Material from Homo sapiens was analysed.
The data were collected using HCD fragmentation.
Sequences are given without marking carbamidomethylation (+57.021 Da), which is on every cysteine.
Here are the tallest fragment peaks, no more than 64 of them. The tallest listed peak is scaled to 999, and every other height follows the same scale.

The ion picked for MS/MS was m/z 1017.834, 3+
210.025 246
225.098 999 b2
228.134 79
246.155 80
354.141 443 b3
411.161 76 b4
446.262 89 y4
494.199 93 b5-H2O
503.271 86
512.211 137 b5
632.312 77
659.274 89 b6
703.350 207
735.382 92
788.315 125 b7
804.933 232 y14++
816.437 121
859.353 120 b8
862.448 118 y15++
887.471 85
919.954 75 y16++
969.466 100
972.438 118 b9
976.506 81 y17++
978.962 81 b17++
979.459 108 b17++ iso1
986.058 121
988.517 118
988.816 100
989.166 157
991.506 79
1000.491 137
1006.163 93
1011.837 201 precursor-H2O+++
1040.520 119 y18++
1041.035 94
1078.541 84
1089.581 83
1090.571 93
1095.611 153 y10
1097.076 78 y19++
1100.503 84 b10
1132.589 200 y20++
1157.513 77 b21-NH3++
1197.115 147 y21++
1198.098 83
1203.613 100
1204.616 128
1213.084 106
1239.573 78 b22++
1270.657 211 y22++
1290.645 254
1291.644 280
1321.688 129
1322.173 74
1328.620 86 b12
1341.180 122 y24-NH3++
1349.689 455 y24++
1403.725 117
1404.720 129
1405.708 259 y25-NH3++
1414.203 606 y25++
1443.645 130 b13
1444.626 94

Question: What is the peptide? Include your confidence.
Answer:
#1 SHEGTFEAIQLDDERIDSLSSFKEAVK (near certain, 99%)